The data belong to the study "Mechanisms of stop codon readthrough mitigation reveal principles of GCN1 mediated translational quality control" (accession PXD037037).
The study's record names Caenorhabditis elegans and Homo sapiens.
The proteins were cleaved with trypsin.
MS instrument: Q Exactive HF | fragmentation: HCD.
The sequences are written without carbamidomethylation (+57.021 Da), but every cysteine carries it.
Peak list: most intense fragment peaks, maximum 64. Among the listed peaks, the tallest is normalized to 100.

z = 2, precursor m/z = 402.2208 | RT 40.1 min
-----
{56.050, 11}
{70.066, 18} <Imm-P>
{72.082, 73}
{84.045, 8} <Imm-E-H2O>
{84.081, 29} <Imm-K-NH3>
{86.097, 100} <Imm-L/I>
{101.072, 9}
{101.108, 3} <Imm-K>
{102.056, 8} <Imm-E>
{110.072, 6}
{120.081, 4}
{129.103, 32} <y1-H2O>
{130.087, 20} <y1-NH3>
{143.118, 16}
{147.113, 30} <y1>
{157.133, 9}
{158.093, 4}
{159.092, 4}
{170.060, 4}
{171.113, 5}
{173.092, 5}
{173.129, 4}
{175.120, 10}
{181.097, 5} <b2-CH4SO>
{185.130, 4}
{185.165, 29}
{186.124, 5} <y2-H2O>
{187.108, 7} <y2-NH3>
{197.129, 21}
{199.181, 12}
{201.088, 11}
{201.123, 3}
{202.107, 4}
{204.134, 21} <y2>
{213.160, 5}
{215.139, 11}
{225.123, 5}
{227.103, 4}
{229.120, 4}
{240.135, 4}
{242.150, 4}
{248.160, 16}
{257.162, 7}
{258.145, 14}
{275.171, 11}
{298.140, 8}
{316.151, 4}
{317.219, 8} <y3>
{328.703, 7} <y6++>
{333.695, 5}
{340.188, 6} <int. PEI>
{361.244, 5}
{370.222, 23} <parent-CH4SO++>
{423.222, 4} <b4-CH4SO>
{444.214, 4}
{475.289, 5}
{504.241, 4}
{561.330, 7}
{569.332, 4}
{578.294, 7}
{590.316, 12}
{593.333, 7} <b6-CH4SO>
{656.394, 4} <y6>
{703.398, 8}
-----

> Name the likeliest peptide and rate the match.
1) M[+15.9949]PEIIGK, 95%